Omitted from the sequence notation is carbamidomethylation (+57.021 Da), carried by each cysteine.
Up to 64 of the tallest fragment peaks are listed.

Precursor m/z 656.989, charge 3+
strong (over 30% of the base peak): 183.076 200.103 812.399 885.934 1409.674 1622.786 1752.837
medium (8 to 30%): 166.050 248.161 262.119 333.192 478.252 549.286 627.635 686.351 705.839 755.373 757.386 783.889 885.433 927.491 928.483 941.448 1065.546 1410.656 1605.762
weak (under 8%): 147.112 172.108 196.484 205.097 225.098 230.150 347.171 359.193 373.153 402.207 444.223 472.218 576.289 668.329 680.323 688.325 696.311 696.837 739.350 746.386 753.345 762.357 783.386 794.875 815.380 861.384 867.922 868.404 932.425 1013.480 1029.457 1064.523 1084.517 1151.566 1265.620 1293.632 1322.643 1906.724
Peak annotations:
147.112  y1
172.108  a2
183.076  b2-NH3
200.103  b2
205.097  FG internal
225.098  SH internal
230.150  y2-H2O
248.161  y2
262.119  FGG internal
347.171  b3
359.193  y3-H2O
478.252  y4
549.286  y5
576.289  y11 2+
668.329  y6-H2O
686.351  y6
696.837  y14-NH3 2+
757.386  y7
783.386  y16 2+
885.433  y18 2+
927.491  y9
1151.566  y11
1265.620  y12
1322.643  y13
1409.674  y14
1605.762  y17-NH3
1622.786  y17
1752.837  y18-NH3
Candidates, best first:
- AQFGGVSGNSHGLAHATETK (99%)
Modifications: none
Theoretical neutral mass: 1967.9450 Da
Explained intensity: 61%
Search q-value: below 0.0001
Protein: Ubiquitin carboxyl-terminal hydrolase (SMACR_09023, A0A8S8ZXH7)
Protein positions: 198-217
Observed mass: 1967.945 Da
Residues whose order the peaks leave open: A1-Q2, G5-V6, S10-H11, G12-L13, T17-E18

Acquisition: Species sampled: Sordaria macrospora. Sample details: strain: R19027 (wild type); genotype: wild type; genome: PRJNA391581; material: mycelium; time: 7 days; medium: BMM liquid medium; method: trypsin digestion, pH 8. Digestion of the proteins employed trypsin.